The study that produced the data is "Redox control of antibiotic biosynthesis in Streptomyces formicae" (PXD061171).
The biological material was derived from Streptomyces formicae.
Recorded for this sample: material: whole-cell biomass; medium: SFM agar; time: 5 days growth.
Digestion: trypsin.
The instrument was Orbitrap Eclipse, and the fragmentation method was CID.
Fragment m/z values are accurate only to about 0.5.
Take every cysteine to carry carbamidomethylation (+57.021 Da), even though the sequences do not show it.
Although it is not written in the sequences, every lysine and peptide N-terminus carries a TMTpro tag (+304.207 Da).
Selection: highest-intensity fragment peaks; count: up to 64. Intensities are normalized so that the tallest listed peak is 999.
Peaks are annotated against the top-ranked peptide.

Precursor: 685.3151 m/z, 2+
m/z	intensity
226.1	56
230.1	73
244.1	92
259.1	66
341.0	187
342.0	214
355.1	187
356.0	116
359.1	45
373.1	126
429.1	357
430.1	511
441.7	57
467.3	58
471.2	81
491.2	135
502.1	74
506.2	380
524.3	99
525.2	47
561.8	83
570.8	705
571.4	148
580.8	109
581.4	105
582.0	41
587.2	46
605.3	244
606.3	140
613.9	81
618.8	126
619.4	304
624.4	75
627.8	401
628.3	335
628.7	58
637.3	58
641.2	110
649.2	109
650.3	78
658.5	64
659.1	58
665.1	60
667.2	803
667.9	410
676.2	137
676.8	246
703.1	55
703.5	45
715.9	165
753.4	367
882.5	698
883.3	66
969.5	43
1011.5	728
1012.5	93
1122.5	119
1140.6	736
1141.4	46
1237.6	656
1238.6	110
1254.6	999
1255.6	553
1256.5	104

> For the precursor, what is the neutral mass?
1368.616 Da, which is the difference m/z − 1.00728 multiplied by 2.

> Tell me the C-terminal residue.
It is proline (P).

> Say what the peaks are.
y2+ +NP at 230.1, y3+ +E at 359.1, b1+ +W at 491.2, b3+ +DF at 753.4, b4+ +E at 882.5, b5+ +E at 1011.5, b6+ +E at 1140.6, b7+ +N at 1254.6, y4-NH3+ at 471.2, b6-H2O+ at 1122.5, b7-NH3+ at 1237.6, parent-H2O++ at 676.2, b4+ isotope at 883.3, b5+ isotope at 1012.5, b6+ isotope at 1141.4, b7-NH3+ isotope at 1238.6, b7+ isotope at 1255.6

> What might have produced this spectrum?
WDFEEENP (99%)

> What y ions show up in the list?
y2 and y3.

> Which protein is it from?
Pup ligase PafA-like protein (KY5_1449c, A0A291Q4P5), residues 48 to 55 (shared; other genes: 1).